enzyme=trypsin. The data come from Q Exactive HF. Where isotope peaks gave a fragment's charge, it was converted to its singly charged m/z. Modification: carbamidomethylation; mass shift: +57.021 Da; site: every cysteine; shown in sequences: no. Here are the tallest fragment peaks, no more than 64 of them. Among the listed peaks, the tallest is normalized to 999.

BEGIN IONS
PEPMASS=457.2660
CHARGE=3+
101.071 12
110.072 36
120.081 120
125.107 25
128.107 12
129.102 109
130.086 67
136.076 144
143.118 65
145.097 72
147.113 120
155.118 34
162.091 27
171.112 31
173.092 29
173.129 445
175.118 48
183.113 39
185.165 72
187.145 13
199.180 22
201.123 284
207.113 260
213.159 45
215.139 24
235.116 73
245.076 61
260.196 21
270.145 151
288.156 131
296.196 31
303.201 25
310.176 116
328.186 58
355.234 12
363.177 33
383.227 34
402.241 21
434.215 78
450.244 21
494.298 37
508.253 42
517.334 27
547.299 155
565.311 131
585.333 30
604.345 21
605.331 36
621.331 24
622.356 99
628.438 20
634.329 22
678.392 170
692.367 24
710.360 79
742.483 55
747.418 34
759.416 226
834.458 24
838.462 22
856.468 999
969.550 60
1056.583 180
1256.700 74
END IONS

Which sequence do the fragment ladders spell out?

Precursor m/z = 457.2660, charge = 3+, neutral mass = 1368.776 Da.

Start at 19.018 (water plus a proton) and follow the y series from the C-terminus:
y1 147.113: +128.095 = K
y2 310.176: +163.063 = Y
y4 494.298: +184.122 = possibly A + L/I (order not shown)
y5 622.356: +128.058 = Q
y6 759.416: +137.060 = H
y7 856.468: +97.052 = P
y8 969.550: +113.082 = L/I
y9 1056.583: +87.033 = S
y11 1256.700: +200.117 = possibly L/I + S, or T + V (order not shown)
Whole peptide (MH+) minus the last y ion: 113.08 = L/I

That gives L{200.117}SLPHQ{184.122}YK; these steps do not settle the rest. L stands for leucine or isoleucine, which have the same mass.

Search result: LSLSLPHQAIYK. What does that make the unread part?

Gap 200.117 -> SL (200.116)
Gap 184.122 -> AI (184.121)
Peptide mass: 1368.777 Da (calculated).

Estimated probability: 0.99
Labelled peaks:
y1	147.113
y2	310.176
y4	494.298
y5	622.356
y6	759.416
y7	856.468
y8	969.550
y9	1056.583
y10++	585.333
y11	1256.700
b2	201.123
y1-H2O	129.102
y1-NH3	130.086
y5-NH3	605.331
b2-H2O	183.113
b3-H2O	296.196
b4-H2O	383.227
a2	173.129
int SLS-H2O	270.145
int SLS	288.156
int PHQ	363.177
int PHQA	434.215
int HQAI	450.244
int PHQAI	547.299
int PHQAIY	710.360
Q immonium	101.071
H immonium	110.072
Y immonium	136.076